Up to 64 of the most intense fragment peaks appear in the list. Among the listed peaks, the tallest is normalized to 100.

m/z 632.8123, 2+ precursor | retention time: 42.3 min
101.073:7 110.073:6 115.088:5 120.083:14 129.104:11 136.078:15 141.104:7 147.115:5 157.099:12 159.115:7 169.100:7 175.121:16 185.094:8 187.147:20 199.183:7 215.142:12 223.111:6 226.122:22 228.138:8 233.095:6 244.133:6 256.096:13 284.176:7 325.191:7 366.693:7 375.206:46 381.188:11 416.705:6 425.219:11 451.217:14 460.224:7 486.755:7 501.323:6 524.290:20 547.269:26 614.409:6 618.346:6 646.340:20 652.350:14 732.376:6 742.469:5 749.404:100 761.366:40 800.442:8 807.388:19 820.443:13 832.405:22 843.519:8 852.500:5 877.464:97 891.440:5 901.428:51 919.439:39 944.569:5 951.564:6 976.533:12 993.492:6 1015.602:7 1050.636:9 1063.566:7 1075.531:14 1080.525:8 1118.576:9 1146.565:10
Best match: SPSSVGYEPWR (0.90)
Modifications: none
Chemical formula: C57H81N15O18
Calculated mass: 1263.5884 Da
Error: +17.1 ppm
Explained intensity: 9%
Bonds covered: 4 of 10
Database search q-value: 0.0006
Protein: NAD(P)H-dependent oxidoreductase (RAK27_10800, A0AAW9K641)
Protein positions: 44-54
Organism: Carnobacterium maltaromaticum
Observed mass: 1263.610 Da
Matched peaks: 136.078 is imm. Y, 157.099 is a2, 175.121 is y1, 185.094 is b2, 244.133 is a3, 807.388 is y6, 993.492 is y8, 1080.525 is y9
Apparently also in the isolation window: YSATTQLLVNR [z=2] - 501.323 is y4, 614.409 is y5, 742.469 is y6, 843.519 is y7, 944.569 is y8, 1015.602 is y9

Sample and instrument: Recorded for this sample: material: bacterial cells; medium: meat simulation medium; time: exponential growth phase. Digestion protease: trypsin. Acquisition details: instrument Q Exactive HF-X, fragmentation HCD.